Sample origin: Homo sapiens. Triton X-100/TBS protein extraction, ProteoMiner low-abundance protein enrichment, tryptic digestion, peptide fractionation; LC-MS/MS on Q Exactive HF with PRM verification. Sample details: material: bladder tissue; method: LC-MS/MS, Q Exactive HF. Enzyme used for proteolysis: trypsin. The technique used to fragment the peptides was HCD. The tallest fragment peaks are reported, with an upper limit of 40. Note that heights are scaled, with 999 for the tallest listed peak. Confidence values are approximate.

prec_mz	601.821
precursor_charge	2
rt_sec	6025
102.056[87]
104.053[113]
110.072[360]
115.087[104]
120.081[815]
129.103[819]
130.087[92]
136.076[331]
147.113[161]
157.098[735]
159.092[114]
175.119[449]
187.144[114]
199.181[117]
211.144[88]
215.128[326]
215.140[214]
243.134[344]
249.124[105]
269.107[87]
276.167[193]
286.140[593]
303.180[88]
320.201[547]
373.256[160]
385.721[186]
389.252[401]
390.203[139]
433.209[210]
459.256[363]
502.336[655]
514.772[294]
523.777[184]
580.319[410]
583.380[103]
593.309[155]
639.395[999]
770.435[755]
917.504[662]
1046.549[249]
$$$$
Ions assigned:
102.06,imm(E)
104.05,imm(M)
110.07,imm(H)
120.08,imm(F)
129.10,a1
157.10,b1
175.12,y1
187.14,int. LT-CO
215.14,int. LT
269.11,int. MH
276.17,y2
286.14,b2
320.20,y5++
385.72,y6++
389.25,y3
433.21,b3
459.26,y7++
502.34,y4
523.78,y8++
593.31,p-NH3++
639.40,y5
770.44,y6
917.50,y7
1046.55,y8
Call: [Carbamyl]-LEFMHILTR
Match probability: 0.99
Other candidates: n/a
PTMs: carbamylation on the N-terminus | Chemical formula: C54H87N15O14S | Matched intensity: 77% | Backbone bonds with an ion: 8 of 8 | Source protein: Caspase-3 (CASP3, P42574) | Position in protein: 230-238 | Observed mass: 1201.627 Da | Order not shown by the fragments: none